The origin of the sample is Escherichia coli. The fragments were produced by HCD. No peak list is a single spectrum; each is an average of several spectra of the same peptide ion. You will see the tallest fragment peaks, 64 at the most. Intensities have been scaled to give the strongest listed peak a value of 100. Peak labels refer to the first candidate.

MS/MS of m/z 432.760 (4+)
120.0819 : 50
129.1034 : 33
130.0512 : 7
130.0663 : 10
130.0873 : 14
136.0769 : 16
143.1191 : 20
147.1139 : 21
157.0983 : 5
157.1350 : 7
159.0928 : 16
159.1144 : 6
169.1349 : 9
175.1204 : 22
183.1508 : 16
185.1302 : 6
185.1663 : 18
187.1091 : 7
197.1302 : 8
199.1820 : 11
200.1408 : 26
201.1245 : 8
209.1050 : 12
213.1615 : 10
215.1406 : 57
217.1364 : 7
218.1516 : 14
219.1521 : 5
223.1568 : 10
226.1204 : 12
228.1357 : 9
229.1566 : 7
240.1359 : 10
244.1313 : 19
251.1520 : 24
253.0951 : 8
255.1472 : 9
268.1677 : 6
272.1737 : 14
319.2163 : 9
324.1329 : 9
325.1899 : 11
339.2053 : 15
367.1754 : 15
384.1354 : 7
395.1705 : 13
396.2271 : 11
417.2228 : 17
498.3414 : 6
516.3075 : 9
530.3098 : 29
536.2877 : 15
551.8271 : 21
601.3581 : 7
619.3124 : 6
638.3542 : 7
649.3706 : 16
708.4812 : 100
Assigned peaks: 129.1034 [a_2], 157.0983 [b_2], 175.1204 [y_1], 255.1472 [y_2-NH3], 272.1737 [y_2], 324.1329 [internal DAH], 339.2053 [b_4-H2O], 395.1705 [internal ADAH], 498.3414 [y_4], 516.3075 [y_9^2+], 551.8271 [y_10^2+], 601.3581 [y_11^2+], 708.4812 [y_6]
Candidates, best first:
  VGLSVAVADAHPLLIPR, confident
Elemental formula: C79H134N22O21 | Theoretical neutral mass: 1727.0094 Da | Protein: 3-deoxy-D-manno-octulosonate 8-phosphate phosphatase KdsC (kdsC, P0ABZ4) | Protein positions: 136-152